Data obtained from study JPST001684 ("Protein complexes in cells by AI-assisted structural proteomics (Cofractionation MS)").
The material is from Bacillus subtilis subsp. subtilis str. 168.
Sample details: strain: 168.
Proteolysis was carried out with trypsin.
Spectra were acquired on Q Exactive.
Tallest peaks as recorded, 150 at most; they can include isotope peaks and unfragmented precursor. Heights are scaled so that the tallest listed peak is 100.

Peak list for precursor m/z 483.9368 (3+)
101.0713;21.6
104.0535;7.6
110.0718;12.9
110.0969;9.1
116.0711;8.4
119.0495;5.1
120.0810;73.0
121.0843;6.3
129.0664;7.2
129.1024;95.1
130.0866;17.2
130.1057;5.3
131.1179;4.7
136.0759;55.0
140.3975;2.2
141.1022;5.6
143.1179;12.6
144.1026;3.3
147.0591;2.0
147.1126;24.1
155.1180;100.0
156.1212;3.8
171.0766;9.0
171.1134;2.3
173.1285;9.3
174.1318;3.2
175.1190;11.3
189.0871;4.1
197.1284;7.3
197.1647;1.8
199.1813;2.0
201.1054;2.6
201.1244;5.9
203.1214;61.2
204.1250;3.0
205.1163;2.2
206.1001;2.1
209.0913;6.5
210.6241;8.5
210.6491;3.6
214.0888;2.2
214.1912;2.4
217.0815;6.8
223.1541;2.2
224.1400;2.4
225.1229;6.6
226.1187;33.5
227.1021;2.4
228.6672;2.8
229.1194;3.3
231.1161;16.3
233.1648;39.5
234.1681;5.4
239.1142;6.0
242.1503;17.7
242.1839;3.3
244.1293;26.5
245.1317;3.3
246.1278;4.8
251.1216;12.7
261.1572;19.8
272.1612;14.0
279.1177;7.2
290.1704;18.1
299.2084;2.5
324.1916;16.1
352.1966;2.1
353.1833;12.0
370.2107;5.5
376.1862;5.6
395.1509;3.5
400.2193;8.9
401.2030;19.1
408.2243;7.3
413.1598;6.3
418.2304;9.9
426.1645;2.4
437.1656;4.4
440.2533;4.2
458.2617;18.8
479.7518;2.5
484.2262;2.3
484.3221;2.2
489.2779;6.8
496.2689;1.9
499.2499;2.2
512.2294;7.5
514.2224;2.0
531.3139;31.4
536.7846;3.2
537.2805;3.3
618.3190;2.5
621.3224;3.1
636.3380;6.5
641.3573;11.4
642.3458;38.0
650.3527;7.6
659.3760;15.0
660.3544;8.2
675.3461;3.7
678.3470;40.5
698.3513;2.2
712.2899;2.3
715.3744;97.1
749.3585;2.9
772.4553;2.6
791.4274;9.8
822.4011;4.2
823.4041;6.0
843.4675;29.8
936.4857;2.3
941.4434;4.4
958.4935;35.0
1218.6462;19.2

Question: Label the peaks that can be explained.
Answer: immonium Q at 101.0713 | y1-18 at 129.1024 | y1-17 at 130.0866 | y1-18 isotope at 130.1057 | immonium Y at 136.0759 | y1 at 147.1126 | y3-17^2 at 201.1054 | a2 at 214.1912 | b2 at 242.1839 | y2-18 at 272.1612 | y2 at 290.1704 | internal-QLQ at 370.2107 | y3-18 at 400.2193 | y3-17 at 401.2030 | y3 at 418.2304 | internal-SEYG at 437.1656 | b4-18 at 440.2533 | b4 at 458.2617 | y4 at 531.3139 | b5 at 621.3224 | y5-18 at 641.3573 | y5-17 at 642.3458 | a6 at 650.3527 | y5 at 659.3760 | b6 at 678.3470 | y6 at 772.4553 | b7 at 791.4274

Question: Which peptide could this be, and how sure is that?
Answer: KLSEYGLQLQE[Methyl]K, 0.90